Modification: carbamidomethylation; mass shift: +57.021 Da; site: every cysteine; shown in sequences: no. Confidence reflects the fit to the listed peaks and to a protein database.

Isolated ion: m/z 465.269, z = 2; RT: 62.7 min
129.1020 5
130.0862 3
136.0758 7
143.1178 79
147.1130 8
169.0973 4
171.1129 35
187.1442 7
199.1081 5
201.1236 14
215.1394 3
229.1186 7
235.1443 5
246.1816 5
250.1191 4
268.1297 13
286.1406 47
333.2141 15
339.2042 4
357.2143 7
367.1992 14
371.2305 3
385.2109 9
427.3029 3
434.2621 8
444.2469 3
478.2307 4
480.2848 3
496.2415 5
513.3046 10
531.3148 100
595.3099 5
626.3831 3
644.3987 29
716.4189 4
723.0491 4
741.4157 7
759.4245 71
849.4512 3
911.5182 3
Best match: GLDLPTSVK
Probability: 99%
Modifications: none | Formula: C41H72N10O14 | Calculated mass: 928.5229 Da | Intensity explained: 83% | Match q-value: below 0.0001 | Measured neutral mass: 928.523 Da
Assignments:
m/z 129.1020: y1-H2O
m/z 130.0862: y1-NH3
m/z 143.1178: a2
m/z 147.1130: y1
m/z 171.1129: b2
m/z 199.1081: int. PT
m/z 201.1236: int. LD-CO
m/z 229.1186: int. LD
m/z 246.1816: y2
m/z 268.1297: b3-H2O
m/z 286.1406: b3
m/z 333.2141: y3
m/z 385.2109: int. PTSV
m/z 434.2621: y4
m/z 513.3046: y5-H2O
m/z 531.3148: y5
m/z 626.3831: y6-H2O
m/z 644.3987: y6
m/z 741.4157: y7-H2O
m/z 759.4245: y7

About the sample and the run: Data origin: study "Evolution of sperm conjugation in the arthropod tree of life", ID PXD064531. Experimental condition: organism: Cuerna striata; material: spermatostyles (pooled from several males); extract: SDS-PAGE gel slice, in-gel tryptic digest; fraction: gel slice 2. Proteins were cut into peptides with trypsin. MS instrument: Orbitrap Fusion Lumos.